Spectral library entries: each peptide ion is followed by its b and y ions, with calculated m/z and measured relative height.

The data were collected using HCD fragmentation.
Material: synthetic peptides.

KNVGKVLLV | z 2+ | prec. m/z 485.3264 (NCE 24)
• 118.086	7 [y1]
• 231.170	38 [y2]
• 243.145	9 [b2]
• 342.214	23 [b3]
• 344.254	5 [y3]
• 370.245	20 [b7²⁺]
• 399.235	7 [b4]
• 426.787	100 [b8²⁺]
• 443.323	3 [y4]
• 527.330	12 [b5]
• 571.418	3 [y5]
• 626.398	17 [b6]
• 628.439	23 [y6]
• 727.508	27 [y7]
• 739.482	45 [b7]
• 841.551	72 [y8]
• 852.567	12 [b8]

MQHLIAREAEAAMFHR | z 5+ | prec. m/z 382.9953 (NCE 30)
• 156.593	11 [y2²⁺]
• 175.119	46 [y1]
• 199.086	1 [b3²⁺]
• 230.127	14 [y3²⁺]
• 260.106	2 [b2]
• 295.647	10 [y4²⁺]
• 312.178	58 [y2]
• 331.166	8 [y5²⁺]
• 366.684	5 [y6²⁺]
• 397.165	15 [b3]
• 430.212	1 [y11³⁺]
• 441.228	4 [b12³⁺]
• 459.246	100 [y3]
• 467.907	1 [y12³⁺]
• 490.261	2 [b8²⁺]
• 510.249	3 [b4]
• 525.779	2 [b9²⁺]
• 551.288	22 [y14³⁺]
• 590.287	57 [y4]
• 623.333	2 [b5]
• 625.819	7 [b11²⁺]
• 644.814	10 [y11²⁺]
• 661.324	17 [y5]
• 701.356	8 [y12²⁺]
• 732.361	8 [y6]
• 757.898	1 [y13²⁺]
• 861.404	1 [y7]

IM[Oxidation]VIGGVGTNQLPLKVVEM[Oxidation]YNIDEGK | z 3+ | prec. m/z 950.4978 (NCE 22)
• 147.113	3 [y1]
• 204.134	4 [y2]
• 261.127	81 [b2]
• 333.177	6 [y3]
• 360.195	80 [b3]
• 448.204	4 [y4]
• 473.279	34 [b4]
• 530.301	8 [b5]
• 587.322	6 [b6]
• 675.331	4 [y6]
• 686.391	14 [b7]
• 825.924	12 [y14²⁺]
• 844.460	4 [b9]
• 882.466	4 [y15²⁺]
• 946.495	5 [y16²⁺]
• 1003.517	5 [y17²⁺]
• 1054.041	7 [y18²⁺]
• 1082.551	42 [y19²⁺]
• 1132.086	9 [y20²⁺]
• 1160.596	18 [y21²⁺]
• 1189.107	100 [y22²⁺]
• 1245.649	45 [y23²⁺]
• 1295.183	55 [y24²⁺]
• 1296.698	12 [b13]

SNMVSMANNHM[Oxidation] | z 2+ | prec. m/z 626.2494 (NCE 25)
• 166.053	91 [y1]
• 202.082	60 [b2]
• 333.123	66 [b3]
• 432.191	21 [b4]
• 525.712	8 [y9²⁺]
• 531.198	9 [y4]
• 602.235	16 [y5]
• 733.276	14 [y6]
• 820.308	100 [y7]
• 919.376	32 [y8]
• 1050.417	10 [y9]

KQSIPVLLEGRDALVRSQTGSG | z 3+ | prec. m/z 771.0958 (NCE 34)
• 163.071	2 [y2]
• 257.161	12 [b2]
• 321.140	2 [y4]
• 327.203	1 [b6²⁺]
• 344.193	5 [b3]
• 457.277	7 [b4]
• 536.231	1 [y6]
• 652.339	14 [y13²⁺]
• 692.332	3 [y7]
• 704.401	1 [b13²⁺]
• 716.861	2 [y14²⁺]
• 773.403	4 [y15²⁺]
• 791.401	2 [y8]
• 829.945	7 [y16²⁺]
• 879.479	4 [y17²⁺]
• 904.485	2 [y9]
• 928.005	100 [y18²⁺]
• 975.522	10 [y10]
• 984.547	10 [y19²⁺]
• 1028.063	56 [y20²⁺]
• 1090.549	3 [y11]
• 1092.093	26 [y21²⁺]

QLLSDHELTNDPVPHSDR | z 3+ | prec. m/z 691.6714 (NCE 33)
• 175.119	10 [y1]
• 242.150	6 [b2]
• 257.622	7 [y4²⁺]
• 290.146	1 [y2]
• 306.148	46 [y5²⁺]
• 355.234	2 [b3]
• 355.683	1 [y6²⁺]
• 377.178	8 [y3]
• 404.209	7 [y7²⁺]
• 412.201	1 [b7²⁺]
• 461.723	1 [y8²⁺]
• 468.743	1 [b8²⁺]
• 514.237	8 [y4]
• 569.268	1 [y10²⁺]
• 611.290	100 [y5]
• 633.802	3 [b11²⁺]
• 682.328	2 [b12²⁺]
• 694.352	1 [b6]
• 710.358	5 [y6]
• 758.861	1 [y13²⁺]
• 807.411	26 [y7]
• 816.374	1 [y14²⁺]
• 823.394	2 [b7]
• 859.890	2 [y15²⁺]
• 892.434	1 [b16²⁺]
• 916.432	4 [y16²⁺]
• 922.438	3 [y8]
• 936.479	1 [b8]
• 972.974	1 [y17²⁺]
• 1036.481	2 [y9]
• 1137.528	3 [y10]
• 1151.569	1 [b10]
• 1266.596	6 [b11]
• 1379.655	1 [y12]
• 1462.717	1 [b13]

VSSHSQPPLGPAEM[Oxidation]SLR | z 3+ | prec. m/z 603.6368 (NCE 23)
• 175.119	3 [y1]
• 187.108	3 [b2]
• 362.175	28 [b7²⁺]
• 375.235	6 [y3]
• 410.205	100 [y7²⁺]
• 410.701	70 [b8²⁺]
• 411.199	22 [b4]
• 438.716	85 [y8²⁺]
• 467.243	26 [b9²⁺]
• 495.754	37 [b10²⁺]
• 498.231	2 [b5]
• 522.270	11 [y4]
• 543.784	7 [y10²⁺]
• 544.280	8 [b11²⁺]
• 579.799	8 [b12²⁺]
• 592.311	64 [y11²⁺]
• 626.289	38 [b6]
• 651.313	15 [y5]
• 722.350	13 [y6]
• 723.342	13 [b7]
• 819.403	50 [y7]
• 820.395	18 [b8]
• 855.417	3 [y16²⁺]
• 876.424	51 [y8]
• 933.479	35 [b9]
• 989.508	9 [y9]
• 990.500	38 [b10]
• 1086.561	3 [y10]

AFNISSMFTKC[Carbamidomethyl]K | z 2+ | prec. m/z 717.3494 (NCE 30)
• 147.113	6 [y1]
• 219.113	26 [b2]
• 307.143	18 [y2]
• 333.156	57 [b3]
• 435.238	9 [y3]
• 446.240	6 [b4]
• 494.733	6 [y8²⁺]
• 533.272	2 [b5]
• 536.286	13 [y4]
• 551.275	5 [y9²⁺]
• 608.297	21 [y10²⁺]
• 681.831	10 [y11²⁺]
• 683.354	13 [y5]
• 814.395	13 [y6]
• 901.427	32 [y7]
• 988.459	100 [y8]
• 1101.543	28 [y9]
• 1215.586	24 [y10]

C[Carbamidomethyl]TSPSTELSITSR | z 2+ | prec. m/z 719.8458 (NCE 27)
• 175.119	1 [y1]
• 262.086	34 [b2]
• 262.151	2 [y2]
• 349.118	20 [b3]
• 363.199	10 [y3]
• 446.170	1 [b4]
• 476.283	5 [y4]
• 545.791	31 [y10²⁺]
• 563.315	16 [y5]
• 589.307	26 [y11²⁺]
• 676.399	13 [y6]
• 805.441	14 [y7]
• 906.489	10 [y8]
• 993.521	12 [y9]
• 1090.574	100 [y10]
• 1177.606	48 [y11]
• 1278.654	3 [y12]

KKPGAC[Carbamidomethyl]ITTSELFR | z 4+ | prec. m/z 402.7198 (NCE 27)
• 129.102	63 [b2²⁺]
• 175.119	41 [y1]
• 218.139	10 [y3²⁺]
• 257.197	10 [b2]
• 321.673	5 [b6²⁺]
• 322.187	74 [y2]
• 326.177	4 [y5²⁺]
• 378.215	12 [b7²⁺]
• 428.739	10 [b8²⁺]
• 435.271	100 [y3]
• 479.263	9 [b9²⁺]
• 522.779	10 [b10²⁺]
• 564.314	43 [y4]
• 587.300	13 [b11²⁺]
• 651.346	30 [y5]
• 752.394	8 [y6]
• 755.423	4 [b7]